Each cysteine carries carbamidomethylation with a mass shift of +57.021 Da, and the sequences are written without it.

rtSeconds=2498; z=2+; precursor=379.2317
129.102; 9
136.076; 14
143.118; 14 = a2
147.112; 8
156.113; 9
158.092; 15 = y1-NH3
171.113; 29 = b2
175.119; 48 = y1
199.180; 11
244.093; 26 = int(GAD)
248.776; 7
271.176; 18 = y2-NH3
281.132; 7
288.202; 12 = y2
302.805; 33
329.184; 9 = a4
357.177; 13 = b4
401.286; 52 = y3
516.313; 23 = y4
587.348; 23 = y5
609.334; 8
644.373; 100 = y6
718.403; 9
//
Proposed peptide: LGADILR (0.99)
Modified residues: none; Chemical formula: C33H60N10O10; Explained intensity: 77%; Bonds covered: 6 of 6; Source protein: Isoleucine--tRNA ligase (ileS, B4F2T5); Residues: 619-625

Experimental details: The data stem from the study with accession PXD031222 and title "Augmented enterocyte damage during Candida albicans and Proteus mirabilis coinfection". Species listed for the study: Candida albicans and Proteus mirabilis HI4320. The sample: strain: HI4320; medium: KBM cell culture medium; treatment: none (unconditioned medium); time: 5 h. Protease for the digest: trypsin. The peptides were measured on Q Exactive HF.